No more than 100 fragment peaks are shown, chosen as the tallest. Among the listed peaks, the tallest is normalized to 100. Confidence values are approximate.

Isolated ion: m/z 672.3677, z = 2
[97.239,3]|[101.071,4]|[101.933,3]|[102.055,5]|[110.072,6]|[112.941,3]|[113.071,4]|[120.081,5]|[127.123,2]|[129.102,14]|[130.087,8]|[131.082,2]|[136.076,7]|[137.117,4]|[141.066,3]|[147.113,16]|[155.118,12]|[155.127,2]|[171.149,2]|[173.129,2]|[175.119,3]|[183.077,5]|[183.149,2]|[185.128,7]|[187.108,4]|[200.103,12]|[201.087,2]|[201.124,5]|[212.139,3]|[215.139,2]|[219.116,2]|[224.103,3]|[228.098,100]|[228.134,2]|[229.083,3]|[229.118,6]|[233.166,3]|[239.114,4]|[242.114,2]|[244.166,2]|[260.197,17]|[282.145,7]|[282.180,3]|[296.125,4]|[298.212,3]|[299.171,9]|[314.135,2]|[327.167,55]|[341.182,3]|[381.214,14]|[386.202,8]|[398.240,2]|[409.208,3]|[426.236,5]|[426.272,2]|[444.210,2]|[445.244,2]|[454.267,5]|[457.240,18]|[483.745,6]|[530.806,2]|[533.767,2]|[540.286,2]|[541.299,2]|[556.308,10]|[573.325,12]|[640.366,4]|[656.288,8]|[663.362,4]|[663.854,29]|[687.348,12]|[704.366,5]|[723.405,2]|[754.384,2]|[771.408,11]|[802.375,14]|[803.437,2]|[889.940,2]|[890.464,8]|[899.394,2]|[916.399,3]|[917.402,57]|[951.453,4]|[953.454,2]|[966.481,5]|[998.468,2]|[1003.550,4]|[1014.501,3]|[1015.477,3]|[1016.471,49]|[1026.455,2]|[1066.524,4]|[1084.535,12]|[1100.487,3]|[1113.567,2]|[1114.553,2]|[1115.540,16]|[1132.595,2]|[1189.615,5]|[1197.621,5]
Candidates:
* (+26)-KGELSVMPSEIK	highly likely
Modifications: an acetaldehyde adduct on the N-terminus; Error: +3.1 ppm; Residues the ladder does not order: P8-E10
Peak identities:
663.854,precursor-17^2+
260.197,y2
147.113,y1
129.102,y1-18
155.118,b1
573.325,y5
1084.535,b10
771.408,b7
890.464,y8
130.087,y1-17
1189.615,y11
102.055,imm. E
704.366,y6
454.267,b4
1197.621,b11
296.125,internal-PSE-18
663.362,precursor-18^2+
1003.550,y9
1066.524,b10-18
640.366,b6
341.182,b3
212.139,b2
541.299,b5
314.135,internal-PSE
426.272,a4
1132.595,y10
803.437,y7
533.767,b10-18^2+
127.123,a1
754.384,b7-17

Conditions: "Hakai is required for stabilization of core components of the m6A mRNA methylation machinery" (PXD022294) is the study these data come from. Sample origin: Drosophila melanogaster. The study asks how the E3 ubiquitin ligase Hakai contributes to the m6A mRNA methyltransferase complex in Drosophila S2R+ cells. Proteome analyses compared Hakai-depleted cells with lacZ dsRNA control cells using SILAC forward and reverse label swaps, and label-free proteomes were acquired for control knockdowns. Experimental condition: strain: S2R+; material: cells; silac mix: Hakai knockdown (heavy) vs lacZ control knockdown (light), forward. Enzyme: trypsin. MS/MS on Q Exactive Plus, fragmentation by HCD.